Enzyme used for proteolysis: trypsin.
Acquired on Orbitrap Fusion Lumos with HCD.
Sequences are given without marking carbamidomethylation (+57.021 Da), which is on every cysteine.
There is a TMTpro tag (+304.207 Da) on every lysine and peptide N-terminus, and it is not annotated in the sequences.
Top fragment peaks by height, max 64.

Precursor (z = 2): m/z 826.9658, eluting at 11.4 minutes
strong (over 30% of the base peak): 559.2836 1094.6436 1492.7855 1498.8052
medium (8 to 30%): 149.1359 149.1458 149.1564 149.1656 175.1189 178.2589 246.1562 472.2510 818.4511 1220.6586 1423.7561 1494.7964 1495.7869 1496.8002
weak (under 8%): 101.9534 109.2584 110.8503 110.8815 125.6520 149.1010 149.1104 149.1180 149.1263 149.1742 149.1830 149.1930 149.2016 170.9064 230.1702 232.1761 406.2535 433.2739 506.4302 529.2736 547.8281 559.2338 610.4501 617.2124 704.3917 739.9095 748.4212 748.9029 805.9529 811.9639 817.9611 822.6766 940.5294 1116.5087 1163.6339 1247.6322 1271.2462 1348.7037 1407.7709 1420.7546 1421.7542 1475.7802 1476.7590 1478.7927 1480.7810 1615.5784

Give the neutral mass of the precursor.
1651.917 Da, calculated as (m/z − 1.00728) × 2.

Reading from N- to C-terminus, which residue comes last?
Residue: arginine (R).

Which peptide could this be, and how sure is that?
QGKGDSPEAR
Probability correct: 99%

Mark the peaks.
y1 +R at 175.1189, y2 +A at 246.1562, y4 +PE at 472.2510, y5 +S at 559.2836, y8 +KGD at 1163.6339, y9 +G at 1220.6586, b1 +Q at 433.2739, b5 at 1094.6436, b5 2+ at 547.8281, b8 +SPE at 1407.7709, b8 2+ at 704.3917, b9 2+ +A at 739.9095, p-H2O 2+ at 817.9611, p-NH3 2+ at 818.4511

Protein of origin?
Vinculin (Vcl, Q64727), residues 451 to 460.